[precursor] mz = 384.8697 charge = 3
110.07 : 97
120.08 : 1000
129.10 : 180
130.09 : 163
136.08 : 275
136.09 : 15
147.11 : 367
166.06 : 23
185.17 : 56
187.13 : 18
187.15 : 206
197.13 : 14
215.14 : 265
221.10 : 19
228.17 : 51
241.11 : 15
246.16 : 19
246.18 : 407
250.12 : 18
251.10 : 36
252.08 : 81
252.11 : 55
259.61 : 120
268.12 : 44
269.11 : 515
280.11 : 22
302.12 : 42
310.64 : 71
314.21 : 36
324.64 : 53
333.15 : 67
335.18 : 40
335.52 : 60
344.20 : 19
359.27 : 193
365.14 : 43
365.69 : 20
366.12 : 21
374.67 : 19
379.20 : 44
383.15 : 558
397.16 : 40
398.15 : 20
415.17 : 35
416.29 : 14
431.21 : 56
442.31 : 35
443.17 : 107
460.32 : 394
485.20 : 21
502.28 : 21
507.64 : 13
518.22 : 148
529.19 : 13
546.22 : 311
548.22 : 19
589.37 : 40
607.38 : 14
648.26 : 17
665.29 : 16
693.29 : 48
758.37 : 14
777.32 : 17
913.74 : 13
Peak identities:
110.07: H immonium
120.08: F immonium
129.10: y1-H2O
130.09: y1-NH3
136.08: Y immonium
147.11: y1
187.15: int. TL-CO
197.13: int. TL-H2O
215.14: int. TL
228.17: y2-H2O
241.11: a2
246.18: y2
251.10: b2-H2O
252.11: int. HN
269.11: b2
314.21: int. TLV
359.27: y3
365.14: b3-H2O
366.12: b3-NH3
379.20: p-NH3+++
383.15: b3
415.17: int. HNY
442.31: y4-H2O
460.32: y4
502.28: y8-H2O++
518.22: a4
529.19: b4-NH3
546.22: b4
589.37: y5-H2O
607.38: y5
665.29: a5
693.29: b5
Top candidate: MHNYFTLVK, probability 99%
PTMs: none | Molecular formula: C54H81N13O13S | Monoisotopic mass: 1151.5798 Da | Cleavages seen: 7 of 8 | Source protein: Ethanolamine kinase 2 (ETNK2, Q9NVF9) | Species: Homo sapiens | Measured neutral mass: 1151.587 Da | Residues the ladder does not order: M1-H2

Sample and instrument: The biological source of the sample is Homo sapiens. The protease here was trypsin. The fragmentation method was HCD.